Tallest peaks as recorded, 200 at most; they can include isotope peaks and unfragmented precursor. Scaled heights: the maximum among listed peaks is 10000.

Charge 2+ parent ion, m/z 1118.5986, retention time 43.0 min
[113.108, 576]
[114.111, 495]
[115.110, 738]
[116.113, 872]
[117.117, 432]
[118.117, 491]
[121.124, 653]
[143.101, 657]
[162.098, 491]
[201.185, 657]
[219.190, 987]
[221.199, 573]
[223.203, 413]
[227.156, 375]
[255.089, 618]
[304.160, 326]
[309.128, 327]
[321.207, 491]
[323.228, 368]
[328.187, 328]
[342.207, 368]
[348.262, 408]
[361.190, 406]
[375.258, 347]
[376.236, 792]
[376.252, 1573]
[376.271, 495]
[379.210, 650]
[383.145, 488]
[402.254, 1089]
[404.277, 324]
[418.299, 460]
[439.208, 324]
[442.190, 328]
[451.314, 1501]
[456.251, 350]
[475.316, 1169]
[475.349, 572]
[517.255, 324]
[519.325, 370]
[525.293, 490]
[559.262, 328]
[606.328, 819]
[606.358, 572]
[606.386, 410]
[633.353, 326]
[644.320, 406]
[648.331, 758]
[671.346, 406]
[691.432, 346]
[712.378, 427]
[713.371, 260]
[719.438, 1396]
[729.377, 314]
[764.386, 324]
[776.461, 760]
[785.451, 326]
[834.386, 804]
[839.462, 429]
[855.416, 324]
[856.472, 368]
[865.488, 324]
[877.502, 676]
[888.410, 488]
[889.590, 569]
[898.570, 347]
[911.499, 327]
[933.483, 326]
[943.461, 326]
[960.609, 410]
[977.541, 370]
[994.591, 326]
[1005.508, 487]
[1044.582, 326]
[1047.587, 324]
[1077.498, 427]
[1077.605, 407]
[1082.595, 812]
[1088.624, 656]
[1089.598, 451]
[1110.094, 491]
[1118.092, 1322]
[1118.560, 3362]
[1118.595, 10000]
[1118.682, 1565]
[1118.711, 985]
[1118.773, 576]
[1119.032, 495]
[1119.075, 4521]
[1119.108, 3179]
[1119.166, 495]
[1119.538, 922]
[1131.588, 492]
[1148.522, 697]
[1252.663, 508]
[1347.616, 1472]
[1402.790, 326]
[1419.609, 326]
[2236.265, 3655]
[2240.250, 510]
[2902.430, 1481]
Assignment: [iTRAQ8plex]-AVMIGLAQAGSVGEMDINR
ID confidence: 0.99
Mods: an iTRAQ 8-plex tag on the N-terminus
Molecular formula: C87[13C]7H162N27[15N]O30S2
Mass error: +7.5 ppm
Cleavages seen: 10 of 18
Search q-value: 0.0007
Measured neutral mass: 2235.183 Da
Identified fragments: 113.108 is tag reporter, 114.111 is tag reporter, 115.110 is tag reporter, 116.113 is tag reporter, 117.117 is tag reporter, 118.117 is tag reporter, 376.252 is b1, 402.254 is y3, 475.316 is b2, 606.358 is b3, 719.438 is b4, 776.461 is b5, 834.386 is y7, 1077.498 is y10, 1088.624 is b8, 1110.094 is parent-NH3 2+, 1148.522 is y11, 1347.616 is y13, 1402.790 is b12

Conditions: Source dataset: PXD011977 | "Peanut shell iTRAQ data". The sample derives from Arachis hypogaea. Recorded for this sample: run type: fraction series; material: shell; extract: high-pH reversed-phase peptide fraction; itraq channels: mixed treatment conditions. The protein sample was treated with trypsin for digestion. Data acquired on TripleTOF 5600.